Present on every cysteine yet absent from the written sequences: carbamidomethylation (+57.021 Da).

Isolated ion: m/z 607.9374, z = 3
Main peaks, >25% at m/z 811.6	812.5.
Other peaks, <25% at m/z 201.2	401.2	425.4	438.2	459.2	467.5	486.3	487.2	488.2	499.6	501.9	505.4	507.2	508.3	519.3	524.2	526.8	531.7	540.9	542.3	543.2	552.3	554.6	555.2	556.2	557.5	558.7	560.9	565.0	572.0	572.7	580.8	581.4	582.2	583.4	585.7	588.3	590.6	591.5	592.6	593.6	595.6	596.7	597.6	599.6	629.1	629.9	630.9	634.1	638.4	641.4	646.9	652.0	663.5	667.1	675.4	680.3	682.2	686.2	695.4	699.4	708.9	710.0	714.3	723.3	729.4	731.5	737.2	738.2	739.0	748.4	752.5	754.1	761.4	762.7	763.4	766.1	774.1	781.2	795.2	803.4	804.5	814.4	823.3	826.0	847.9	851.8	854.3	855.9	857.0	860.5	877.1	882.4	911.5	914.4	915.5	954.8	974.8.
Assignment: TVM(ox)GDFAQFVDKCCK
Assignment confidence: high, 95%
PTMs: oxidation on M3
Formula: C77H120N20O25S3
Monoisotopic mass: 1820.7896 Da
Share of listed intensity explained: 26%
Cleavages seen: 3 of 14
From protein: Albumin (Alb, P02770)
Protein positions: 570-584
Observed mass: 1820.790 Da
Labelled peaks: 201.2 -> b2, 507.2 -> b9++, 652.0 -> y10++, 738.2 -> b7 or y12++, 811.6 -> y13++

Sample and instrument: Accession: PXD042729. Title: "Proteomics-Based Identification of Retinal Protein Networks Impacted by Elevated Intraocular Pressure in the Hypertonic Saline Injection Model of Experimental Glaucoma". Species of origin: Rattus norvegicus. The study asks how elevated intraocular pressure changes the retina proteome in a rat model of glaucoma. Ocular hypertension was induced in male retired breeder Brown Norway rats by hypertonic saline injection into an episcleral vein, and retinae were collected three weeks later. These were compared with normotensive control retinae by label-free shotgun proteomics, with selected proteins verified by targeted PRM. Sample details: strain: Brown Norway; material: retina; health: ocular hypertension; treatment: hypertonic saline episcleral vein injection; time: 3 weeks after ocular hypertension. The protease used was trypsin. Instrument for these spectra: LTQ Orbitrap Velos. MS2 resolution: low (0.5 m/z tolerance).